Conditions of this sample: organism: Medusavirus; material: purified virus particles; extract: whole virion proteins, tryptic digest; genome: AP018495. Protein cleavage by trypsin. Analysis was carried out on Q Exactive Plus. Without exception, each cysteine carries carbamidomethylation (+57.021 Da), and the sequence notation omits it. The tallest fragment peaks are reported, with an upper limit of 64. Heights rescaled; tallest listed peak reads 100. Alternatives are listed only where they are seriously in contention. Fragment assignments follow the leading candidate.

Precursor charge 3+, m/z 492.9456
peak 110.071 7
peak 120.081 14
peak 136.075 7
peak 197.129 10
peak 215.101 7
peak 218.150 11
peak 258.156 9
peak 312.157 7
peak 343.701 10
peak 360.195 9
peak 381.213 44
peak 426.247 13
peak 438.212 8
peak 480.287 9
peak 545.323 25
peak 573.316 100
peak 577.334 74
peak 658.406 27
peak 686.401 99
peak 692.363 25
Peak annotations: {"120.08": "Imm-F", "136.08": "Imm-Y", "197.13": "internal PV", "215.10": "internal VD", "218.15": "y2", "258.16": "b2", "312.16": "internal VDP", "343.70": "b6^2", "360.20": "internal PVY", "381.21": "y3", "426.25": "b4", "480.29": "y4", "545.32": "a5", "573.32": "b5", "577.33": "y5", "658.41": "a6", "686.40": "b6", "692.36": "y6"}
Candidate: TRPAFLVDPVYAK (99%)
Modified residues: none
Explained intensity: 97%
Observed mass: 1475.815 Da